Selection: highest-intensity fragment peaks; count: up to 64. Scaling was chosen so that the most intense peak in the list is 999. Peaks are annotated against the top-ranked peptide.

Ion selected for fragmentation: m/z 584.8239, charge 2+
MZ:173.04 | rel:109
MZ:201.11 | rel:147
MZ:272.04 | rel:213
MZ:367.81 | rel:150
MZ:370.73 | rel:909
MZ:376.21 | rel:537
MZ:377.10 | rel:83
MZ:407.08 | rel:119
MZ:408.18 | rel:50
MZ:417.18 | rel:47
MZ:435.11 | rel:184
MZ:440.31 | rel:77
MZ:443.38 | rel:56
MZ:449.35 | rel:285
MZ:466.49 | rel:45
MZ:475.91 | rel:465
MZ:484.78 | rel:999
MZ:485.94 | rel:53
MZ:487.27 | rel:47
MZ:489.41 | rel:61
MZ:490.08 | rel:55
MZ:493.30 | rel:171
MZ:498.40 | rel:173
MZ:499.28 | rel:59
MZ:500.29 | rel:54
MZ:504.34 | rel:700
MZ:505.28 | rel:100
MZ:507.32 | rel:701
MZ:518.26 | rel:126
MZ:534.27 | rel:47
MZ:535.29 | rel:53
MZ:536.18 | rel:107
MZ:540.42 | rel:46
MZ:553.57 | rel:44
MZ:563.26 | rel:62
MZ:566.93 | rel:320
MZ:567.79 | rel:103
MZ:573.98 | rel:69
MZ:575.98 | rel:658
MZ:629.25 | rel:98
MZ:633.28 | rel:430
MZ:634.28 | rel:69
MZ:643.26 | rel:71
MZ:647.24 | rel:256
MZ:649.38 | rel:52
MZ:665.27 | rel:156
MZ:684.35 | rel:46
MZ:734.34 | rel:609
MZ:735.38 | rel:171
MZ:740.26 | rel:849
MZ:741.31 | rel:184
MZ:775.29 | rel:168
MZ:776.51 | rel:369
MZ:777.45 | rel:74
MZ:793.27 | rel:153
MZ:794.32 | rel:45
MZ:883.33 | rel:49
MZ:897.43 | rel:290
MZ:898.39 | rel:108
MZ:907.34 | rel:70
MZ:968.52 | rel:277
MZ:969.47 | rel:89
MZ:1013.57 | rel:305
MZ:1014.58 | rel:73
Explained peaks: y1+ 376.21, y2+ 504.34, y3+ 633.28, y4+ 734.34, y4++ 367.81, y5+ 897.43, y5++ 449.35, y6+ 968.52, y6++ 484.78, y7++ 534.27, b2+ 201.11, b3+ 272.04, b4+ 435.11, b5+ 536.18, b6+ 665.27, b7+ 793.27, y2-NH3+ 487.27, b4-H2O+ 417.18, b5-H2O+ 518.26, b6-H2O+ 647.24, b7-H2O+ 775.29, a2+ 173.04, parent-H2O++ 575.98, y1+ isotope 377.10, y2+ isotope 505.28, y3+ isotope 634.28, y4+ isotope 735.38, b7+ isotope 794.32, y5+ isotope 898.39, y6+ isotope 969.47
Ranking:
#1 TVAYTEQK(tmt) (almost certain)
Explained intensity: 55%
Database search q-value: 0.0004
Neutral mass: 1167.633 Da
Order taken from the database: none

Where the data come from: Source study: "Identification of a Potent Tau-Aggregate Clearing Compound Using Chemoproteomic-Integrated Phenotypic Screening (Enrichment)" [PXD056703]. Taxon: Homo sapiens. The enzyme used for digestion was trypsin. Which instrument and fragmentation? Orbitrap Fusion Lumos and CID. The fragment scans are low resolution (about ±0.5 m/z).